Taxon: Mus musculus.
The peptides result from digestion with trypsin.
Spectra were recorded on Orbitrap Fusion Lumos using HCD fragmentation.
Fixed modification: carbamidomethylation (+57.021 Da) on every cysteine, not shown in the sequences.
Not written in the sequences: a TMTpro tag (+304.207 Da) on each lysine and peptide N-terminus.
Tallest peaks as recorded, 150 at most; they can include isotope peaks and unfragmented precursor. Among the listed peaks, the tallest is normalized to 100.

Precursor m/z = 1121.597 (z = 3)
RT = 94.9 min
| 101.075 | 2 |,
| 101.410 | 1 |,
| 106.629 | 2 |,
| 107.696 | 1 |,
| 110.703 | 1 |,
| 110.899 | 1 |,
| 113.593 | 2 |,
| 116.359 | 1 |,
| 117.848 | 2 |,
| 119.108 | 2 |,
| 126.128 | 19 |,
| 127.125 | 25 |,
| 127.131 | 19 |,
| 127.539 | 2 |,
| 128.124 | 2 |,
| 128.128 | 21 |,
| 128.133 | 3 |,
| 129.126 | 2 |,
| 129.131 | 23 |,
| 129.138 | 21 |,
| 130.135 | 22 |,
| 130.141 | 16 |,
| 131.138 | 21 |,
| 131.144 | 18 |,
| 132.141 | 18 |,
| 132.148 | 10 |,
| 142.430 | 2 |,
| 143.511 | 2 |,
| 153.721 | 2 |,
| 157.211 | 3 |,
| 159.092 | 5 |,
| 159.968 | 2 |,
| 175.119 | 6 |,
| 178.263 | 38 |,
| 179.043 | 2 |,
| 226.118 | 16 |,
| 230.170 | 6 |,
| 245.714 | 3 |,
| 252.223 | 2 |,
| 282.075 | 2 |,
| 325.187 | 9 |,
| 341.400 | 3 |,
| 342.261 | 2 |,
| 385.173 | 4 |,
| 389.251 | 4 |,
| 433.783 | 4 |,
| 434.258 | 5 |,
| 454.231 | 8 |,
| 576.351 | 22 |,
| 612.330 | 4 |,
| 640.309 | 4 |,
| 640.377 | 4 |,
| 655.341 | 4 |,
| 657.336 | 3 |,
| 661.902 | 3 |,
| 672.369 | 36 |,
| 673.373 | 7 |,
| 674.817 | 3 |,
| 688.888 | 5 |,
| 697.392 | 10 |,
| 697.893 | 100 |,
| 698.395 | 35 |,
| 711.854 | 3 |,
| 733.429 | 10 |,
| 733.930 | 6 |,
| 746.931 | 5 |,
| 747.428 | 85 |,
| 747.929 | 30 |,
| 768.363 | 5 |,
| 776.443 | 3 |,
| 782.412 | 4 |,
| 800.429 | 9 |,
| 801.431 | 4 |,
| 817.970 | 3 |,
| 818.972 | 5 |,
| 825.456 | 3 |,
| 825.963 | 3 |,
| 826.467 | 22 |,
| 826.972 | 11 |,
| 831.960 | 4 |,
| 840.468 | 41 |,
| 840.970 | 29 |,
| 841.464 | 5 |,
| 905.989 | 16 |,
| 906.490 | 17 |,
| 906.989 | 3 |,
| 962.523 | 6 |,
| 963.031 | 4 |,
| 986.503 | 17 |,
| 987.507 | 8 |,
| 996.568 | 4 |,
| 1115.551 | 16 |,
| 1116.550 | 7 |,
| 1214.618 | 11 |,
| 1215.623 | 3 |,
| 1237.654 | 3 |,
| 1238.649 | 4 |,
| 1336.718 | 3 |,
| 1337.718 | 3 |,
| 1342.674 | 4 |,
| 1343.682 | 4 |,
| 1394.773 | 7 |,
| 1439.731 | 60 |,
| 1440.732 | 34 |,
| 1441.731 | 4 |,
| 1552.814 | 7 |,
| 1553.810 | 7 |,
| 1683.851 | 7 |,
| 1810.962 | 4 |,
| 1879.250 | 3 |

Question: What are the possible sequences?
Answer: {"EKLGDQDVWMLPQVEWQPGETLR": 0.99}

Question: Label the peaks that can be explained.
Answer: 697.893 = b7++, 747.428 = b8++, 1439.731 = y12, 840.468 = b9++, 672.369 = y6, 698.395 = b7++ isotope, 1440.732 = y12 isotope, 747.929 = b8++ isotope, 840.970 = b9++ isotope, 127.125 = reporter ion, 129.131 = reporter ion, 130.135 = reporter ion, 576.351 = b5++, 131.138 = reporter ion, 129.138 = reporter ion, 128.128 = reporter ion, 127.131 = reporter ion, 126.128 = reporter ion, 132.141 = reporter ion, 131.144 = reporter ion, 986.503 = y8, 906.490 = b10++ isotope, 905.989 = b10++, 1115.551 = y9, 226.118 = int(PQ), 130.141 = reporter ion, 1214.618 = y10, 132.148 = reporter ion, 800.429 = y7, 325.187 = int(PQV), 987.507 = y8 isotope, 454.231 = int(PQVE), 1116.550 = y9 isotope, 673.373 = y6 isotope, 1553.810 = y13 isotope, 1683.851 = y14, 1394.773 = b7, 1552.814 = y13, 962.523 = b11++, 175.119 = y1, 434.258 = b1, 768.363 = int(PQVEWQ), 688.888 = b7-H2O++, 159.092 = imm. W, 963.031 = b11++ isotope, 1441.731 = y12 2nd isotope, 831.960 = b9-NH3++, 640.309 = int(PQVEW), 1810.962 = b10, 385.173 = int(PGET), 389.251 = y3, 433.783 = b2++, 640.377 = b6++, 801.431 = y7 isotope, 655.341 = y6-NH3, 1342.674 = y11, 1343.682 = y11 isotope, 782.412 = y7-H2O, 906.989 = b10++ 2nd isotope, 1215.623 = y10 isotope, 128.133 = reporter ion, 711.854 = y12-NH3++, 129.126 = reporter ion, 128.124 = reporter ion

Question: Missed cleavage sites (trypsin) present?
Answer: Missed after K2; count 1.

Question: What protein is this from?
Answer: Large ribosomal subunit protein mL46 (Mrpl46, Q9EQI8), residues 161 to 183.

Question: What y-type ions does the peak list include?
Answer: y1, y3, y6, y7, y8, y9, y10, y11, y12, y13 and y14.

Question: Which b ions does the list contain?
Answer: b1, b2, b5, b6, b7, b8, b9, b10 and b11.